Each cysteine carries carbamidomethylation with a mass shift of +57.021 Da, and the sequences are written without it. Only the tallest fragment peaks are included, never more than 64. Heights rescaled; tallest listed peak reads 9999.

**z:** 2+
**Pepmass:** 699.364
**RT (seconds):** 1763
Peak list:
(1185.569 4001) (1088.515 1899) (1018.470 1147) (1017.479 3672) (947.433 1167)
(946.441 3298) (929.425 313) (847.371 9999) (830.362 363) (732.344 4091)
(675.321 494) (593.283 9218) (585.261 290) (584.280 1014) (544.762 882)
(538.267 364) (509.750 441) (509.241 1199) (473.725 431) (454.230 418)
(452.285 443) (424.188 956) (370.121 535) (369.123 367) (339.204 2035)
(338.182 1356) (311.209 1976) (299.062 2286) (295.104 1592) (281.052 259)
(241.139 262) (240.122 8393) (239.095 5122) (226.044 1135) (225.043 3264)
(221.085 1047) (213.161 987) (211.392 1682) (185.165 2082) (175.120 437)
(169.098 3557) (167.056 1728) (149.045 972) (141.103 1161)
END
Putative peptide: IVPAAVN(deam)GHAEYR [firm]
PTMs: deamidation on N7 | Chemical formula: C62H96N18O19 | Monoisotopic mass: 1396.7099 Da | Bonds covered: 10 of 12 | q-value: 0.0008 | Protein: histidine kinase (BruAb1_1642, Q57BM2) | Measured neutral mass: 1396.713 Da | Order not shown by the fragments: I1-V2, A10-E11
Peak labels: 141.103 PA-CO internal; 169.098 PA internal; 175.120 y1; 185.165 a2; 213.161 b2; 338.182 y2; 339.204 VPAA internal; 424.188 y7++; 452.285 b5; 454.230 PAAVN(deam) internal; 473.725 y8++; 509.241 y9++; 538.267 y4; 544.762 y10++; 584.280 y11-H2O++; 593.283 y11++; 675.321 y5; 732.344 y6; 847.371 y7; 929.425 y8-NH3; 946.441 y8; 1017.479 y9; 1088.515 y10; 1185.569 y11

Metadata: Organism of origin: Brucella abortus. Conditions of this sample: strain: 104-M; material: cells. Protein cleavage by trypsin. The peptides were measured on Q Exactive.